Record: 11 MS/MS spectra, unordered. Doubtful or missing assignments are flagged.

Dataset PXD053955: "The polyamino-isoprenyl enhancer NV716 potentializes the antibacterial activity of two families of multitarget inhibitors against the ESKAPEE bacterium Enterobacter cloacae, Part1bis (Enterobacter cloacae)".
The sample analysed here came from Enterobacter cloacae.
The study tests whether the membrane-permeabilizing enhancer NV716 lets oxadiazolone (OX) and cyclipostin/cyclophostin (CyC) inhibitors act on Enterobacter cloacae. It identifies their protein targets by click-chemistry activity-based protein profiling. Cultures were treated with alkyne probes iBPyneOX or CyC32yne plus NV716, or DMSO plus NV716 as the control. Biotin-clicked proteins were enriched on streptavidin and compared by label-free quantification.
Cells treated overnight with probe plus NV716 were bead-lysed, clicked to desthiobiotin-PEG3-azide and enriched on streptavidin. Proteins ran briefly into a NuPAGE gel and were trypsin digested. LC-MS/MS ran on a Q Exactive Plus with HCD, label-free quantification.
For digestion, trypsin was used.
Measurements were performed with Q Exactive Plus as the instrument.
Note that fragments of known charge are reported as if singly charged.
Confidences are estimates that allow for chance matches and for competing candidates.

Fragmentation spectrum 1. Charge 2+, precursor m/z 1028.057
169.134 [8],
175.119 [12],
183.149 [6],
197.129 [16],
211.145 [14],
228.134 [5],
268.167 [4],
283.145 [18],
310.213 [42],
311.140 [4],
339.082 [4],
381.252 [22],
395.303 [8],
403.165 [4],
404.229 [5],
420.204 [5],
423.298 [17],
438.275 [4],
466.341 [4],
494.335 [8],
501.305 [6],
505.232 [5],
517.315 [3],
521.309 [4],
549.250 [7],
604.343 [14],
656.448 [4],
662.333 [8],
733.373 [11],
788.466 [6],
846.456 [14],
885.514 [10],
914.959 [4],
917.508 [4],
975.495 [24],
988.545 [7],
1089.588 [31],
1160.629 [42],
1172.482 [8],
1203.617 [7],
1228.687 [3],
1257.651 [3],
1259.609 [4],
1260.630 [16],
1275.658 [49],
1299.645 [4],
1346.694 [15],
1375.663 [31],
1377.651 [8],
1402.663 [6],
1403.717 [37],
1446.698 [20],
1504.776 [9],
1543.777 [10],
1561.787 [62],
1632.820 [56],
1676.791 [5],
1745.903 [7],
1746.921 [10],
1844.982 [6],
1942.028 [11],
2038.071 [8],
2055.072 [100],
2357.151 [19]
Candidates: unidentified
Precursor neutral mass: 2054.099 Da

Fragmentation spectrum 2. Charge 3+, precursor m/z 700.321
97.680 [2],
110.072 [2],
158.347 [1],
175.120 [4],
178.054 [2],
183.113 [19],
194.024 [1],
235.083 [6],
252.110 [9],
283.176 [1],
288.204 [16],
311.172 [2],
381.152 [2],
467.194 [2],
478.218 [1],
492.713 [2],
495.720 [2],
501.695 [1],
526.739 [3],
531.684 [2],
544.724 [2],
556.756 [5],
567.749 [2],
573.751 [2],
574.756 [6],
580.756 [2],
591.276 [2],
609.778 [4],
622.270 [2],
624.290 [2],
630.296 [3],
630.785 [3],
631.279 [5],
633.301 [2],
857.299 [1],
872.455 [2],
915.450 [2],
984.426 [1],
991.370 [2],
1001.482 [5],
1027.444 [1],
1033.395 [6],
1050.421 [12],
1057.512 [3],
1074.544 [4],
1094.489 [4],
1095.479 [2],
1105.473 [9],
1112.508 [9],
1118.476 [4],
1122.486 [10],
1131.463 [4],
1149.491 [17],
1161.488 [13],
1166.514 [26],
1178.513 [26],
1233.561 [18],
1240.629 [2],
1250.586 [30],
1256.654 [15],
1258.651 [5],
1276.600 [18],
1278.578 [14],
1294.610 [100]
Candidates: unidentified
Precursor neutral mass: 2097.941 Da

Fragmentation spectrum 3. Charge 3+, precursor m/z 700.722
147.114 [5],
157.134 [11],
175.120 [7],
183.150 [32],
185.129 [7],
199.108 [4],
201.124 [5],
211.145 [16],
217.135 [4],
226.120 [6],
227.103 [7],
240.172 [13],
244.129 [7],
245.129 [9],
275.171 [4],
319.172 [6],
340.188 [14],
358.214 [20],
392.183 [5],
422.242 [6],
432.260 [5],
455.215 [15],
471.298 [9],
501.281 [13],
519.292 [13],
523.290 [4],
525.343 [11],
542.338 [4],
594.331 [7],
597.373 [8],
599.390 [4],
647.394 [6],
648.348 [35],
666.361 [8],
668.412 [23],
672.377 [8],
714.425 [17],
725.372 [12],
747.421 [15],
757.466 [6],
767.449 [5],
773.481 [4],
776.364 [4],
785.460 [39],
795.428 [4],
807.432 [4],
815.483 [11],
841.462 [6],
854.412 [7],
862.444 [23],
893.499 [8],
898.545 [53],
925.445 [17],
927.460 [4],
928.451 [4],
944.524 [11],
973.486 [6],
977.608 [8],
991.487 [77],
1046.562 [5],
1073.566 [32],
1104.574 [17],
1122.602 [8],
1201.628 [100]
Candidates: no peptide assigned
Precursor neutral mass: 2099.144 Da

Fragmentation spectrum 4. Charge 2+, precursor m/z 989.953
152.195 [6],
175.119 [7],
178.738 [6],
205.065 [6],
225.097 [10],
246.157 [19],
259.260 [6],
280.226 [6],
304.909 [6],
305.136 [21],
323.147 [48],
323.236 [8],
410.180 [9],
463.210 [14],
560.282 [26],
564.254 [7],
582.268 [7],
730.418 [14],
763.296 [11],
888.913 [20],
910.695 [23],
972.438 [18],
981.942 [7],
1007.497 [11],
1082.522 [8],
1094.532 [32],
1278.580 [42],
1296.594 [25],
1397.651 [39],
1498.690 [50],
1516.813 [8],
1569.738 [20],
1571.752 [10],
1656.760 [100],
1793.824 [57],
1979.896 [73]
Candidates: no peptide assigned
Precursor neutral mass: 1977.891 Da

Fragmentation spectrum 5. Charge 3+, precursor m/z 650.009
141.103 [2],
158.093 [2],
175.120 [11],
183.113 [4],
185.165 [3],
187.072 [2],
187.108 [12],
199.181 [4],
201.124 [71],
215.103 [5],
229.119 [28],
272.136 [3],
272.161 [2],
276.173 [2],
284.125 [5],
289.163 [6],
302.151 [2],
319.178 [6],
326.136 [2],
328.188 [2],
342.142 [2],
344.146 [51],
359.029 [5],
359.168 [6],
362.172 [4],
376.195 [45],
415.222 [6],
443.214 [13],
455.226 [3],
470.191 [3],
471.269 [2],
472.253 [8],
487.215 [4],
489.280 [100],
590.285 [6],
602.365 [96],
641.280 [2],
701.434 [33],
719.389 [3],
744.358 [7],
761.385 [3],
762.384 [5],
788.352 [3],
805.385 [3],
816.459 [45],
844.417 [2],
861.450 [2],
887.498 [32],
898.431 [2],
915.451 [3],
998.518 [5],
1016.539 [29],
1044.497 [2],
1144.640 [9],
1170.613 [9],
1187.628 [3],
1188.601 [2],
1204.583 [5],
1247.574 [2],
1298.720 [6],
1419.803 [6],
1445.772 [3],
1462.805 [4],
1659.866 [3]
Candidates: no confident match
Precursor neutral mass: 1947.005 Da

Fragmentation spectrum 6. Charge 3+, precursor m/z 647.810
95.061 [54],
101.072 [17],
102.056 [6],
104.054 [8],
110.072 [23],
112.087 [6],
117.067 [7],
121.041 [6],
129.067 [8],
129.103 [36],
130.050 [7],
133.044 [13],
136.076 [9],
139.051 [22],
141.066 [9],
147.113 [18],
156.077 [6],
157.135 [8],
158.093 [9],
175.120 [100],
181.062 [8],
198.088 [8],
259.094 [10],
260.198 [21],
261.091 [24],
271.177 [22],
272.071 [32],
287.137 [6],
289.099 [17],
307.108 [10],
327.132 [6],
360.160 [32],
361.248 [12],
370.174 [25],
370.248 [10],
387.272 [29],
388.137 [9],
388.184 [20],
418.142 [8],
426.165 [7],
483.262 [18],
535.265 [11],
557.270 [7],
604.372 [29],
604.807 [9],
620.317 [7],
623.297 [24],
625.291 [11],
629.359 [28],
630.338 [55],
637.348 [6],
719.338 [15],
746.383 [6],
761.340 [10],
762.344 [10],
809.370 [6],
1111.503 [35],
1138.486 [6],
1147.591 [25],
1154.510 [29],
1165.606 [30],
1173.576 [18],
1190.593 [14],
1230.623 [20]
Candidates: no peptide assigned
Precursor neutral mass: 1940.408 Da

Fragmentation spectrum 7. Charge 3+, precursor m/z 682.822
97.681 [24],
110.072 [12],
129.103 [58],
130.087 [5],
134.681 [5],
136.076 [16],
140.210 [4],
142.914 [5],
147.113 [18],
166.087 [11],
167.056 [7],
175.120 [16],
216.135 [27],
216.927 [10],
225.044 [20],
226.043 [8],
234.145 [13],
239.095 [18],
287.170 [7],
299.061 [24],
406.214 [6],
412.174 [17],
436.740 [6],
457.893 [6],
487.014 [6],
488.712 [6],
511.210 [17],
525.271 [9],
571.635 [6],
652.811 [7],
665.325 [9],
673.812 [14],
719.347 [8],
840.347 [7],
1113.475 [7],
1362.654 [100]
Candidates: unassigned
Precursor neutral mass: 2045.444 Da

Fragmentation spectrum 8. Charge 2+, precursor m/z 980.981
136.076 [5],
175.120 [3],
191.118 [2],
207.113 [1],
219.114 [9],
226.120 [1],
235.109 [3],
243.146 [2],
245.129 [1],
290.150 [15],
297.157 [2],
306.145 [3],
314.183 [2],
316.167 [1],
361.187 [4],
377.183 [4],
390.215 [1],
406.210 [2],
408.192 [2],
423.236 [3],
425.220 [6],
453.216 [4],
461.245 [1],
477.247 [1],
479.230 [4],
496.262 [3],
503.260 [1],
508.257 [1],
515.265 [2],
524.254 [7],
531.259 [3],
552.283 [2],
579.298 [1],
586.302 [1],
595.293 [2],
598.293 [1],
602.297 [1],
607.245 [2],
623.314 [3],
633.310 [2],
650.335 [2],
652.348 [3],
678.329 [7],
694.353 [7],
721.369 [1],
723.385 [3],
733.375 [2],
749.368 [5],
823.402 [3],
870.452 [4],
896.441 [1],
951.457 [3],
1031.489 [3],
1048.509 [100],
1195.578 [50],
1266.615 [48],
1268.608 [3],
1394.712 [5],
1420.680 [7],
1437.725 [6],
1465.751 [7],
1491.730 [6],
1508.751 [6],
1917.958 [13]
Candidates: unidentified
Precursor neutral mass: 1959.947 Da

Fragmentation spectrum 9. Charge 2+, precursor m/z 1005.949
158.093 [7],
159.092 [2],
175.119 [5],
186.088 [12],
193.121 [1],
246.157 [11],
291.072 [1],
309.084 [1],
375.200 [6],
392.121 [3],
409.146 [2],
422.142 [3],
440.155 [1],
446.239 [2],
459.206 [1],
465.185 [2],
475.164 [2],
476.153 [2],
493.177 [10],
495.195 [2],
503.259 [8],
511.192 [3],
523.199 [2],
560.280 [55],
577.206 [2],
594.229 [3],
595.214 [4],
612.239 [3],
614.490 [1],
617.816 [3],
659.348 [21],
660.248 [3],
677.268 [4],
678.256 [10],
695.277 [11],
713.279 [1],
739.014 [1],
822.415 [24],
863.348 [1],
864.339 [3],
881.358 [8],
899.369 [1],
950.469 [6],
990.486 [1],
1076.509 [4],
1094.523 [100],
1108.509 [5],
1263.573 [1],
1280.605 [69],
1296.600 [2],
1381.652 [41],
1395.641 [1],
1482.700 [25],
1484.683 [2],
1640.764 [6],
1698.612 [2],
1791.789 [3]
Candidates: unknown
Precursor neutral mass: 2009.883 Da

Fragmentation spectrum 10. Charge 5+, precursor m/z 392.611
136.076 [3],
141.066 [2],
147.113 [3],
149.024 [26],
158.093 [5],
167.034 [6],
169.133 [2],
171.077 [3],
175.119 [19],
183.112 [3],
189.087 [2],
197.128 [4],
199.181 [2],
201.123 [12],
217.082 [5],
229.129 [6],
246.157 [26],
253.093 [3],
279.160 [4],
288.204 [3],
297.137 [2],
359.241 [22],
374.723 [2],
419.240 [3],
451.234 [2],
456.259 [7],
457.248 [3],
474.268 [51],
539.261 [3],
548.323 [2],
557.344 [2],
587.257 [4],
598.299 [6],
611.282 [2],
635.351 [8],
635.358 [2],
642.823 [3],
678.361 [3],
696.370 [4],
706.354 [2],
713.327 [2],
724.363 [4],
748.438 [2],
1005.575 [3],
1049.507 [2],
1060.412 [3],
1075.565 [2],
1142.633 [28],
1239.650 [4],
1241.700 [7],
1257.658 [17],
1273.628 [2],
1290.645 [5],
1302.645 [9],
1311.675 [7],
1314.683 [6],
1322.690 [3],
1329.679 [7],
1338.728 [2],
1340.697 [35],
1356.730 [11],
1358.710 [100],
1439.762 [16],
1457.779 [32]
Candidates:
#1 LTPAKGWPPRMSYDAIR (prob. 90%)
Backbone bonds with an ion: 5 of 16; From protein: Glucanase (WP5S18C02_46900, A0A6S5JYR4); Protein positions: 228-244; Precursor neutral mass: 1958.019 Da
Assignments:
Imm-Y	136.076
y(1)-NH3	158.093
y(1)	175.119
b(2)-H2O	197.128
y(2)	288.204
y(3)	359.241
y(4)-H2O	456.259
y(4)	474.268
y(6)-H2O	706.354
y(6)	724.363

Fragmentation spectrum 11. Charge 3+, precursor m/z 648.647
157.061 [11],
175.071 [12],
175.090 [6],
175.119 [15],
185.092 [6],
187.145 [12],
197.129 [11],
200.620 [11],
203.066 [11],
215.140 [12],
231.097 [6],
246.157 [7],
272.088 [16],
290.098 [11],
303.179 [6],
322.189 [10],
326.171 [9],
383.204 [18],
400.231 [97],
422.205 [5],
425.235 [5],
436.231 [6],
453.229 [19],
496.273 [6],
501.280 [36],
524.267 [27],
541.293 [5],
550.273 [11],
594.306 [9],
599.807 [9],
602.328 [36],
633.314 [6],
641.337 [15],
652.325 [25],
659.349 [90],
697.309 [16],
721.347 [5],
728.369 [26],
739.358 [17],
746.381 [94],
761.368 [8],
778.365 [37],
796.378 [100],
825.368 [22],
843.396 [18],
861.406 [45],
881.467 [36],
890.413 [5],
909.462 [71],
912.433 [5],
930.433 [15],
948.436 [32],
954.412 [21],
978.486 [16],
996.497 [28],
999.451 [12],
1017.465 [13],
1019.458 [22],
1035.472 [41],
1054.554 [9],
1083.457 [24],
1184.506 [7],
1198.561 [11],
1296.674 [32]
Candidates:
#1 AMLHAQSGISSDSGTTPGAR (prob. 99%)
Backbone bonds with an ion: 16 of 19; Precursor neutral mass: 1942.919 Da
Assignments:
int SS-H2O	157.061
int SS	175.071
a(2)	175.090
y(1)	175.119
y(4)^2	200.620
int SD	203.066
y(2)	246.157
int SSD-H2O	272.088
int SSD	290.098
y(3)	303.179
int LHA	322.189
y(4)-NH3	383.204
y(4)	400.231
y(9)-H2O^2	422.205
a(4)	425.235
b(4)	453.229
a(5)	496.273
y(5)	501.280
b(5)	524.267
y(6)	602.328
y(7)-H2O	641.337
b(6)	652.325
y(7)	659.349
b(7)-H2O	721.347
y(8)-H2O	728.369
b(7)	739.358
y(8)	746.381
b(8)-H2O	778.365
b(8)	796.378
y(9)-H2O	843.396
y(9)	861.406
a(9)	881.467
b(9)	909.462
y(10)-H2O	930.433
y(10)	948.436
b(10)-H2O	978.486
b(10)	996.497
y(11)-H2O	1017.465
y(11)	1035.472
b(12)	1198.561